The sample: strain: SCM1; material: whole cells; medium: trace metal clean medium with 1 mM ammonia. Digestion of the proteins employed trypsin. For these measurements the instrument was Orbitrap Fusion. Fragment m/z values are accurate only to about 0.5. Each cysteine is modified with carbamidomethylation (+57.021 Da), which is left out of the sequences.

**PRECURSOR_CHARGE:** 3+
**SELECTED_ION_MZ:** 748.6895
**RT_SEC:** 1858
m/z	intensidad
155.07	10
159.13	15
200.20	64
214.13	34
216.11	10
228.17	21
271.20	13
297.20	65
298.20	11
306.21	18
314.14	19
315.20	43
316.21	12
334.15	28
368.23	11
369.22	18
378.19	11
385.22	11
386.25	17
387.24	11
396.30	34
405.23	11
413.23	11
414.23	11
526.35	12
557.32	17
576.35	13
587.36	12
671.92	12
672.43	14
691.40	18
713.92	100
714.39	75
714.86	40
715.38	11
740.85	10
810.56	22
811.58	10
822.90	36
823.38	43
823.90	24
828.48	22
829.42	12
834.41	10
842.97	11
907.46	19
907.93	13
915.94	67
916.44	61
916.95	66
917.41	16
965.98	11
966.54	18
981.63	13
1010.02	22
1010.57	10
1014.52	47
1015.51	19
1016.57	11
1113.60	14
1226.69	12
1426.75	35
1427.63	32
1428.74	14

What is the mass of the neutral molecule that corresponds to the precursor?
It is 2243.047 Da, since (m/z − 1.00728) × 3 gives that value.

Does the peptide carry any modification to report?
None.

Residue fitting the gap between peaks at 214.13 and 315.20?
The spacing comes out at 101.07. That corresponds to threonine (T), residue mass 101.05.

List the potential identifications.
1. VNTVWFAPTDVGEHDIQCR [99%]

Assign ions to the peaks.
y12++: 713.92
y15++: 915.94
b3-H2O: 297.20
y8: 1014.52
b3: 315.20
y14++: 822.90
y12: 1426.75
b2: 214.13
b4-H2O: 396.30
y12 iso1: 1427.63
y6: 828.48
y8 iso1: 1015.51
y5: 691.40
y9++ or b10-H2O++: 557.32
imm. W: 159.13
y9: 1113.60
y4: 576.35
y6 iso1: 829.42
b4: 414.23

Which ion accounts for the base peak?
The ion at m/z 713.92 is y12++, corresponding to the last 12 residues (PTDVGEHDIQCR), charge 2+.

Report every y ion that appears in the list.
y4, y5, y6, y8, y9, y12, y14 and y15.